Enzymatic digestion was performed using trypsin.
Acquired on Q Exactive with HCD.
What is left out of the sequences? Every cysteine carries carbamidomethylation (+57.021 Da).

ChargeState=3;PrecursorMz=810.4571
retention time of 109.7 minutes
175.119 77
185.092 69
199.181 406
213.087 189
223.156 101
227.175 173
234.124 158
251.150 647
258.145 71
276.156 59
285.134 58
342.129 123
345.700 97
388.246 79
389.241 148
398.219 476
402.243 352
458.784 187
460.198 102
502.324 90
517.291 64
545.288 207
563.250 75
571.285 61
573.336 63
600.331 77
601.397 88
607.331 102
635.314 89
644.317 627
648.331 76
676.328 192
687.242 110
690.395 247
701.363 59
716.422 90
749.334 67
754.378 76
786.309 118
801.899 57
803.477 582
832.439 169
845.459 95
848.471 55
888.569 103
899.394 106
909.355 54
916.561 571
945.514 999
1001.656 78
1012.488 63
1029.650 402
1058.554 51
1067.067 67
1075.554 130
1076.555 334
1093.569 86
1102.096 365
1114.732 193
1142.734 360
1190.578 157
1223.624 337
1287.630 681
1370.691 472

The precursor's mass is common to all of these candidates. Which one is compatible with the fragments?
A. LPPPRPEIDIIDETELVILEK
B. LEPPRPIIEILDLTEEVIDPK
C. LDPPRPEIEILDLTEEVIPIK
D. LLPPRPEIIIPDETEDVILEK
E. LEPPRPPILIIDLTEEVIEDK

D (LLPPRPEIIIPDETEDVILEK).

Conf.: 0.99
Fragment ions: 185.092 internal-PD-CO, 199.181 a_2, 213.087 internal-PD, 227.175 b_2, 258.145 y_2-H2O, 276.156 y_2, 342.129 internal-PDE, 389.241 y_3, 402.243 b_7 2+, 458.784 b_8 2+, 502.324 y_4, 601.397 y_5, 635.314 y_11-H2O 2+, 644.317 y_11 2+, 687.242 internal-PDETED, 690.395 internal-PPRPEI, 716.422 y_6, 803.477 b_7, 845.459 y_7, 848.471 b_15-H2O 2+, 888.569 a_8, 916.561 b_8, 1001.656 a_9, 1029.650 b_9, 1075.554 y_9, 1102.096 y_19 2+, 1114.732 a_10, 1142.734 b_10, 1190.578 y_10, 1287.630 y_11